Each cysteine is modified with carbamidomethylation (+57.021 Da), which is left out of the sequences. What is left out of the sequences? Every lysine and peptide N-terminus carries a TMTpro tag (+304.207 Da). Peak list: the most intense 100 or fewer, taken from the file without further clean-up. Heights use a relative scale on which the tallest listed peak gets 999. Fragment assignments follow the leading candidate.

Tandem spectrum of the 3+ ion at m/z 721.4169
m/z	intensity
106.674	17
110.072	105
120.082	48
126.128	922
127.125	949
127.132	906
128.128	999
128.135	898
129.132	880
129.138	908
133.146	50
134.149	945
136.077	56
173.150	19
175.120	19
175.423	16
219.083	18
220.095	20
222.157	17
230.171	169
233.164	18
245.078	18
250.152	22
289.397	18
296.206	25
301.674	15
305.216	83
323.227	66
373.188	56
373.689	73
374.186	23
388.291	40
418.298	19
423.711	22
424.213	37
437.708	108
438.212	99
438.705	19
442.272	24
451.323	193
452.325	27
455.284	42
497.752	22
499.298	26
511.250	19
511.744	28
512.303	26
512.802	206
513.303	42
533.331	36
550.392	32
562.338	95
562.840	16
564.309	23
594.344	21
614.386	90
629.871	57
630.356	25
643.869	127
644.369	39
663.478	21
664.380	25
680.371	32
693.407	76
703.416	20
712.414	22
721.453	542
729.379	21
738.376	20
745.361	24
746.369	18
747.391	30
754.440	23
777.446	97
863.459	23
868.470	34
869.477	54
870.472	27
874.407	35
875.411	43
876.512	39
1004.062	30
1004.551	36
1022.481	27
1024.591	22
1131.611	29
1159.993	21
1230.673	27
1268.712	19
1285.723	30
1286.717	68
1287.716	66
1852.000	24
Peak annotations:
mz,ion
126.128,tag reporter
127.125,tag reporter
127.132,tag reporter
128.128,tag reporter
128.135,tag reporter
129.132,tag reporter
129.138,tag reporter
133.146,tag reporter
134.149,tag reporter
136.077,Imm-Y
305.216,cleaved tag
451.323,y1
452.325,y1 M+1
455.284,b3 2+
512.802,b4 2+
513.303,b4 2+ M+1
562.338,b5 2+
562.840,b5 2+ M+1
614.386,y2
643.869,b6 2+
644.369,b6 2+ M+1
693.407,b7 2+
777.446,y3
876.512,y4
1024.591,b4
1268.712,b6-H2O
1286.717,b6
1287.716,b6 M+1
Peptide call: KGDDVYVYYK, 99%
Modified residues: only the fixed ones; Chemical formula: C83[13C]21H159N15[15N]6O27; Error: +2.2 ppm; Bonds covered: 7 of 9; Source protein: Transport and Golgi organization protein 1 homolog (Mia3, Q8BI84); Precursor neutral mass: 2161.229 Da; Residues the ladder does not order: K1-D3

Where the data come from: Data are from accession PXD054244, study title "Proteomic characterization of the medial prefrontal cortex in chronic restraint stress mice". Sample organism: Mus musculus. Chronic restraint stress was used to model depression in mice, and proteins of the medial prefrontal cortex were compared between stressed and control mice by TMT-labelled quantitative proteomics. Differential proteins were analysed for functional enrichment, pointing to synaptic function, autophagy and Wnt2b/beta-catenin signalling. Sample conditions: material: medial prefrontal cortex. Digestion of the proteins employed trypsin. Acquisition was done on Orbitrap Fusion Lumos.